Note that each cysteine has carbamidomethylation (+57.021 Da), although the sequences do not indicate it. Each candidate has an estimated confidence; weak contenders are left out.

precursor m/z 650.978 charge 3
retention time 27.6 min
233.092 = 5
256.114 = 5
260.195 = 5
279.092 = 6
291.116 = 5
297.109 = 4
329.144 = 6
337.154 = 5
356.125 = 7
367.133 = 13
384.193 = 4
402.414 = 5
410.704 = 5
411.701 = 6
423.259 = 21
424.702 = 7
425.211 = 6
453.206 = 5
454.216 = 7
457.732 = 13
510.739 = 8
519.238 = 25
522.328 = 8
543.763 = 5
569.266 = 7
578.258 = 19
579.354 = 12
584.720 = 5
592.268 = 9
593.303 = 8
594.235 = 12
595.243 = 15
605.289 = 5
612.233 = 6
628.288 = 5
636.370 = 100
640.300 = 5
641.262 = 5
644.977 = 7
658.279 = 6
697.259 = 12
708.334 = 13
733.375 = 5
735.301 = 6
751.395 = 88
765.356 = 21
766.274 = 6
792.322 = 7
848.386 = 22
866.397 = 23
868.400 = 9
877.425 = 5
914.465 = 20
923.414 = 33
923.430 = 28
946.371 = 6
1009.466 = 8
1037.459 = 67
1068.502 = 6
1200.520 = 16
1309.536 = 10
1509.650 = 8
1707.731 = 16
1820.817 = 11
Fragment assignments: y2 at 260.20; y3 at 423.26; y4 at 522.33; y5 at 579.35; y6 at 636.37; y7 at 751.40; y8 at 914.47; y8++ at 457.73; b5 at 593.30; b6 at 708.33; b7 at 765.36; b8 at 866.40; b9 at 923.41; b10 at 1037.46; b10++ at 519.24; b11 at 1200.52; b12++ at 658.28; y7-H2O at 733.38; y10-NH3 at 1068.50; y16-NH3 at 1707.73; y17-NH3 at 1820.82; b8-H2O at 848.39; b8-H2O++ at 424.70; b9-H2O++ at 453.21; a10 at 1009.47; precursor-H2O+++ at 644.98; int. DGGV at 329.14; int. NHD at 367.13
ID: IINHDDGTGNYDGGVYLK
Probability correct: 99%
Modifications: none; Intensity explained: 68%; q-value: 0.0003; Taxon: Caulobacter vibrioides; Precursor neutral mass: 1949.912 Da; Cleavage: one end was not made by the enzyme; Order not fixed by the main ion series: I1-D5, L17-K18

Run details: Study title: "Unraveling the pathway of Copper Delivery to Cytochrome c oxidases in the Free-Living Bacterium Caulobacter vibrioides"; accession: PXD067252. Derived from Caulobacter vibrioides NA1000. Proteins were proteolysed with trypsin. Note that the instrument was timsTOF Pro.